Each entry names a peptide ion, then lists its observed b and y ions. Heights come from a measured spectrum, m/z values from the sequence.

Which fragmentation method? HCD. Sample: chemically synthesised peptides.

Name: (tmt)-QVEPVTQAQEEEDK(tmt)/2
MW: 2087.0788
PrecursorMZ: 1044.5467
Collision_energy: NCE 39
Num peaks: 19
358.229 100 b1
376.276 72 y1
457.297 49 b2
491.303 17 y2
586.340 75 b3
620.345 15 y3
683.393 11 b4
749.388 12 y4
782.461 12 b5
878.430 8 y5
883.509 4 b6
1006.489 6 y6
1011.567 4 b7
1077.526 9 y7
1082.604 3 b8
1205.585 2 y8
1210.663 1 b9
1306.632 4 y9
1502.754 4 y11

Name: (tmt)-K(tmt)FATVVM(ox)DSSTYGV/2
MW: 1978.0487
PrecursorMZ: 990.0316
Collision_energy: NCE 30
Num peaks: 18
338.171 18 y3
439.219 5 y4
587.428 15 b1
626.380 21 b7²⁺
683.894 100 b8²⁺
727.410 64 b9²⁺
734.497 3 b2
770.926 64 b10²⁺
805.534 11 b3
821.450 74 b11²⁺
902.981 31 b12²⁺
906.581 13 b4
931.492 43 b13²⁺
1005.650 31 b5
1104.718 31 b6
1251.754 5 b7
1366.781 7 b8
1453.812 5 b9

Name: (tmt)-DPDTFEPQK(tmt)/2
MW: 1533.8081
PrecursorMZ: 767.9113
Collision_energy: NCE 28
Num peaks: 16
345.197 100 b1
376.276 18 y1
442.250 1 b2
504.334 2 y2
557.277 52 b3
595.816 7 y8²⁺
601.387 82 y3
658.325 6 b4
730.430 11 y4
805.393 10 b5
877.498 7 y5
934.436 38 b6
978.546 31 y6
1093.573 1 y7
1159.547 4 b8
1190.625 45 y8

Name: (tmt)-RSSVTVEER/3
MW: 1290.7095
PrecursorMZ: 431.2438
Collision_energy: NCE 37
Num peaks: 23
175.119 86 y1
193.639 19 b1²⁺
237.155 9 b2²⁺
266.640 2 y4²⁺
280.671 21 b3²⁺
304.162 100 y2
317.164 1 y5²⁺
330.206 7 b4²⁺
380.729 52 b5²⁺
386.271 2 b1
430.264 32 b6²⁺
433.204 50 y3
494.785 65 b7²⁺
532.273 47 y4
559.306 20 b8²⁺
633.320 73 y5
659.404 5 b4
732.389 9 y6
760.451 17 b5
819.421 10 y7
859.520 5 b6
906.453 11 y8
988.562 3 b7